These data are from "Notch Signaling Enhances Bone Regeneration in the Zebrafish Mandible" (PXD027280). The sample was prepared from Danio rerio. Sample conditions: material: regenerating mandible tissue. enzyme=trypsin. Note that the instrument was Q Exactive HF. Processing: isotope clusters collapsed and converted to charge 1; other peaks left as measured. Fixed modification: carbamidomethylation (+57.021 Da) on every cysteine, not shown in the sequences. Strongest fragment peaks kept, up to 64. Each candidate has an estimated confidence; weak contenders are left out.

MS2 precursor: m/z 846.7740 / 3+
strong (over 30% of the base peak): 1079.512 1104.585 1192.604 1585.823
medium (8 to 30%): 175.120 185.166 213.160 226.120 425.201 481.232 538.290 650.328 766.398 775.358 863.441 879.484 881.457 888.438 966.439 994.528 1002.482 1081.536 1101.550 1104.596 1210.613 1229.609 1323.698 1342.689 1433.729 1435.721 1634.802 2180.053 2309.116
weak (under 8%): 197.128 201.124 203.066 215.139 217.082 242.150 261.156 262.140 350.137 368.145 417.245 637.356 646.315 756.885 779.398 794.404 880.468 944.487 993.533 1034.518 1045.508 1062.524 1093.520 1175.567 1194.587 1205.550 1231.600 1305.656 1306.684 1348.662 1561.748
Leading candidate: VLQQLTHLQEDEPQLEVLYDK
Conf.: near certain
PTMs: none; Monoisotopic mass: 2537.3013 Da; Error: -0.5 ppm; Intensity explained: 16%; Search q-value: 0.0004; Protein match: Myg1 exonuclease (myg1, A0A140LG01); Residues: 153-173; Precursor neutral mass: 2537.300 Da; Stretches of unproven order: V1-L2, Q3-E10, D11-E12, P13-Q14, D20-K21
Assigned peaks: 1104.596: y9; 185.166: a2; 879.484: y7; 2309.116: y19-NH3; 766.398: y6; 425.201: y3; 213.160: b2; 538.290: y4; 1348.662: y11; 262.140: y2; 637.356: y5